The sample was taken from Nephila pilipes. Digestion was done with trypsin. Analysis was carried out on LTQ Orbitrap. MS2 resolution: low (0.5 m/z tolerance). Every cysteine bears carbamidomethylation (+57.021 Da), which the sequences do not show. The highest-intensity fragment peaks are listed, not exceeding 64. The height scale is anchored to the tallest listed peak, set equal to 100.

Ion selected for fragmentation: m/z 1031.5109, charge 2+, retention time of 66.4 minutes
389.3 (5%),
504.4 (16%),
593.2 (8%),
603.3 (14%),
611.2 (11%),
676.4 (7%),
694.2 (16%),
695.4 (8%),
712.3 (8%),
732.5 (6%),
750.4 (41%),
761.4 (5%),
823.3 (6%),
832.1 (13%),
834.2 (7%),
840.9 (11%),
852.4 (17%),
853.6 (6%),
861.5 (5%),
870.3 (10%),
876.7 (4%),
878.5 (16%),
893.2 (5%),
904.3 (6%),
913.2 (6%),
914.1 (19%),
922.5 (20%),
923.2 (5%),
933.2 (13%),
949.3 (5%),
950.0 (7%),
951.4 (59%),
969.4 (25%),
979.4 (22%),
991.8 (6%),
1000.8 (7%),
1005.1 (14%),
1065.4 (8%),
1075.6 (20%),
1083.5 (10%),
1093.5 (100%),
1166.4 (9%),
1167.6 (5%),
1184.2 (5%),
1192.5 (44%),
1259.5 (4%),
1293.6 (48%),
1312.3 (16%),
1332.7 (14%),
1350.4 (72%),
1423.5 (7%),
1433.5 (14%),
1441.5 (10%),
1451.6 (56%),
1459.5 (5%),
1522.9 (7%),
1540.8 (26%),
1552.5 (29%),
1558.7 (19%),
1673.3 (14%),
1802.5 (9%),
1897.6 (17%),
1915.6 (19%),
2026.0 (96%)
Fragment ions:
ion	m/z
y3	389.3
y4	504.4
b5-H2O	593.2
y5	603.3
b5	611.2
b6-H2O	694.2
b6	712.3
y6	750.4
y15²⁺	840.9
b8-H2O	852.4
y7-NH3	861.5
b8	870.3
y7	878.5
y16²⁺	922.5
b9-H2O	951.4
b9	969.4
y8	979.4
b10-H2O	1065.4
b10	1083.5
y9	1093.5
b11-H2O	1166.4
y10	1192.5
y11	1293.6
y12	1350.4
y13	1451.6
b13	1459.5
b14-H2O	1540.8
y14	1552.5
b14	1558.7
Possible peptides:
- AFYQTTGTVNTQFVDEIK [very strong]
Mods: none | Chemical formula: C93H140N22O31 | Bonds covered: 14 of 17